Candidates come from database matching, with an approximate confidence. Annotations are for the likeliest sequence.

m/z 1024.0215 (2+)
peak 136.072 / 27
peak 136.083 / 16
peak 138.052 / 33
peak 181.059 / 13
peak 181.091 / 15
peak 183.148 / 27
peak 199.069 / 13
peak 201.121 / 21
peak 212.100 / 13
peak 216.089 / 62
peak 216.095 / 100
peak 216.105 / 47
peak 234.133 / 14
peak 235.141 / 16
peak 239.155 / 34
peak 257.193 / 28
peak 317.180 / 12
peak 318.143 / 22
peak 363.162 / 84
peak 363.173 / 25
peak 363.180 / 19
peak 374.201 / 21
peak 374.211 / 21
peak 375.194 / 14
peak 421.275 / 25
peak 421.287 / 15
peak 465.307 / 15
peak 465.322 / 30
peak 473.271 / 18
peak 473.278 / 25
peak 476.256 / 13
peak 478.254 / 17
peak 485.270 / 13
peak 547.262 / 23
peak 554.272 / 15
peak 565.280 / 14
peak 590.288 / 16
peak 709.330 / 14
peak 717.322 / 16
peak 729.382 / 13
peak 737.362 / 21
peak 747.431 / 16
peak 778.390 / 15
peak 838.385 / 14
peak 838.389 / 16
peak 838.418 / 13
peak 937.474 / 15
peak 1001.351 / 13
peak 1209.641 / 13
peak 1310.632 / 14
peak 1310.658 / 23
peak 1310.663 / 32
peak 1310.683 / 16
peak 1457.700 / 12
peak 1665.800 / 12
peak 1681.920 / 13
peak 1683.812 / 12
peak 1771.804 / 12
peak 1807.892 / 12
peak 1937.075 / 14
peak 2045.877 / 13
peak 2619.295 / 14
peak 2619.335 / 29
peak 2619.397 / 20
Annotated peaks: b2-NH3 199.069; b2 216.095; internal SKT 317.180; b3 363.162; internal PIY 374.211; internal PIYV 473.278; b4 476.256; y4 478.254; y5-H2O 547.262; y5 565.280; b5 590.288; y12^2 729.382; b6 737.362; y7 838.389; y8 937.474; b10 1209.641; y11 1310.663; y12 1457.700
Best match: SQFINFPIYVWSSKTET
Probability: 99%
Molecular formula: C97H139N21O28; Calculated monoisotopic mass: 2046.0098 Da; Cleavages seen: 9 of 16; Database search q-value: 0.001; Source protein: Endoplasmin (HSP90B1, P14625); Precursor neutral mass: 2046.028 Da; Order not shown by the fragments: S1-Q2, P7-Y9, W11-S12, K14-T17

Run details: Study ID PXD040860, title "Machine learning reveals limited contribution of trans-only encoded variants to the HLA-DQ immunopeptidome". The sample derives from Homo sapiens. Sample preparation did not include digestion with a protease. Data acquired on TripleTOF 5600.